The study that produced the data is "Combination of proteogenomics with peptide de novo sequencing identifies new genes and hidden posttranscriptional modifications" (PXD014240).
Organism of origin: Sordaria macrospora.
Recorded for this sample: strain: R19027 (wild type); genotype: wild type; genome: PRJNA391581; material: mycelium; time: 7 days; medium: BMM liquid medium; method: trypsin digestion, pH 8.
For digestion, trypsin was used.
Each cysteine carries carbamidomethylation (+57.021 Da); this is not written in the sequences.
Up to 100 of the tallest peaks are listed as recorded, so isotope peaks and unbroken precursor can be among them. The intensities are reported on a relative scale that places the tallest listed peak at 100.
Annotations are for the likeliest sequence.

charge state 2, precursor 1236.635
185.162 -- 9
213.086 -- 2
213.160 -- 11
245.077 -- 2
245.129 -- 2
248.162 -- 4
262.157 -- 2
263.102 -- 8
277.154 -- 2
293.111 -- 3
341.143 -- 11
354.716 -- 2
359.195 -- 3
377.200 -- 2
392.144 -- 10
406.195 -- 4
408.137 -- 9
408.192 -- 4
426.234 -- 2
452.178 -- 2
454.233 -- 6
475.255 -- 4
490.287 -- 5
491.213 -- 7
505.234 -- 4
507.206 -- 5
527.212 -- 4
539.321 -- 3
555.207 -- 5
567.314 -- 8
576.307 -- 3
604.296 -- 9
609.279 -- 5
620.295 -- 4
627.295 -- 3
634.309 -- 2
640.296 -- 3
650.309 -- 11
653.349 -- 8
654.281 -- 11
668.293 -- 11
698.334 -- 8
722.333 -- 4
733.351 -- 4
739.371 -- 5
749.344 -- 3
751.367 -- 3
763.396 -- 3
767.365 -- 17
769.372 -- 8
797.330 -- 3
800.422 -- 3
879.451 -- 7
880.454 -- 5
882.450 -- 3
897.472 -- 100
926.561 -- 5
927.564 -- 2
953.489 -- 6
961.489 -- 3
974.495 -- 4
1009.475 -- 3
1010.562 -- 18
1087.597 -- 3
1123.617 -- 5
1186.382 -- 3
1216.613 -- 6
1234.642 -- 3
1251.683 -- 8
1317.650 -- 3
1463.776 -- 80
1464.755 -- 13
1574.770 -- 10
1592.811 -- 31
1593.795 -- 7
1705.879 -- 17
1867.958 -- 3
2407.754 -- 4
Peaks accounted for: 897.472 y7; 1463.776 y12; 1592.811 y13; 1010.562 y8; 767.365 b6; 1705.879 y14; 341.143 int PDQ; 213.160 b2; 392.144 int FDE; 185.162 a2; 604.296 b5; 408.137 int DEY; 567.314 int PDQLL; 1251.683 y10; 263.102 int FD; 653.349 y5; 879.451 y7-H2O; 490.287 y4; 880.454 y7-H2O isotope; 555.207 int FDEY; 1123.617 y9; 475.255 b4; 408.192 int PFY; 406.195 int EYI; 248.162 y2; 293.111 int EY; 749.344 b6-H2O; 800.422 y6; 359.195 y3-H2O; 751.367 int PFYLET; 1009.475 b8; 213.086 int PD; 245.129 int PF; 245.077 int DE; 277.154 int YI; 377.200 y3
Potential peptides:
- VIFDEYIEPDQLLPFYLETK [almost certain]
Monoisotopic mass: 2471.2512 Da
Cleavages seen: 15 of 19
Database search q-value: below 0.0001
Protein: RNA helicase (SMACR_07645, A0A8S8ZWU4)
Position in protein: 290-309
Order not fixed by the main ion series: V1-I2, F3-D4, P9-D10, T19-K20